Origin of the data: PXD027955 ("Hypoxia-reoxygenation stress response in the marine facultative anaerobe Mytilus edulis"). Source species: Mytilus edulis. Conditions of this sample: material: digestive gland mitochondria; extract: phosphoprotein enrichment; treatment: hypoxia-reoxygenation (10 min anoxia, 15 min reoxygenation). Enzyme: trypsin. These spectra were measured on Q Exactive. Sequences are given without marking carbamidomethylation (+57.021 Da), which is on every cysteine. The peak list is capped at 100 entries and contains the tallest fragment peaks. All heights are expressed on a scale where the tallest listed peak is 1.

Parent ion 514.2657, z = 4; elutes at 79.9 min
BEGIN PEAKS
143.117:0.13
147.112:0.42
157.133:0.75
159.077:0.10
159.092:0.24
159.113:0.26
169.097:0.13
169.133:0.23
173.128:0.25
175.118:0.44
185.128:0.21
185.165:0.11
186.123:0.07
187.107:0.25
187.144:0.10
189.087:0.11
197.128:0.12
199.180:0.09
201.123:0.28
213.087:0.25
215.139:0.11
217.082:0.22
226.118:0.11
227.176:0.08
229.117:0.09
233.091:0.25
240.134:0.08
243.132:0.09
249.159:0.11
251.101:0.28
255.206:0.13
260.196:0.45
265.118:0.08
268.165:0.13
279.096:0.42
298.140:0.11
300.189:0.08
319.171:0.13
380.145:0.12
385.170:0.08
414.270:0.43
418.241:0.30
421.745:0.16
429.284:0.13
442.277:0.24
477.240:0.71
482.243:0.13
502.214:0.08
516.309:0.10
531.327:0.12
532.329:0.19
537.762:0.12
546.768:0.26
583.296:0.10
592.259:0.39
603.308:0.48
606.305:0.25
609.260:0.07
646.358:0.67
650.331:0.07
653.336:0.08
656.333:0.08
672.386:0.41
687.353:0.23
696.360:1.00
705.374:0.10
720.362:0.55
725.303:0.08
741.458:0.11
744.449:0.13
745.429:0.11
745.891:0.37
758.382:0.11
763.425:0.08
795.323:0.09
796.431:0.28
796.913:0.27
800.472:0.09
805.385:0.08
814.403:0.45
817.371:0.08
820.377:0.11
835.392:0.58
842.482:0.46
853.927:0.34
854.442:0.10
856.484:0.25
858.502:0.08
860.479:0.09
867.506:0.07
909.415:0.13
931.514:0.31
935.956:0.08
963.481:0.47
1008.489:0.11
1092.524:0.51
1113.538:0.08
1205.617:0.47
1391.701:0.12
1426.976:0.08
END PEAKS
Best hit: ALYDTVSVLEKDKDSTNR, very high, 99%
Modifications: none
Elemental formula: C87H144N24O33
Calculated mass: 2053.0328 Da
Mass error: +0.5 ppm
Explained intensity: 38%
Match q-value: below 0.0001
Organism: Mytilus edulis
Peaks accounted for: 175.12 y1, 477.24 y4, 592.26 y5, 720.36 y6, 835.39 y7, 963.48 y8, 482.24 y8^2, 1092.52 y9, 546.77 y9^2, 1205.62 y10, 603.31 y10^2, 1391.70 y12, 696.36 y12^2, 745.89 y13^2, 853.93 y15^2, 185.13 b2, 817.37 y7-H2O, 537.76 y9-H2O^2, 687.35 y12-H2O^2, 157.13 a2, 300.19 int SVL, 380.15 int YDT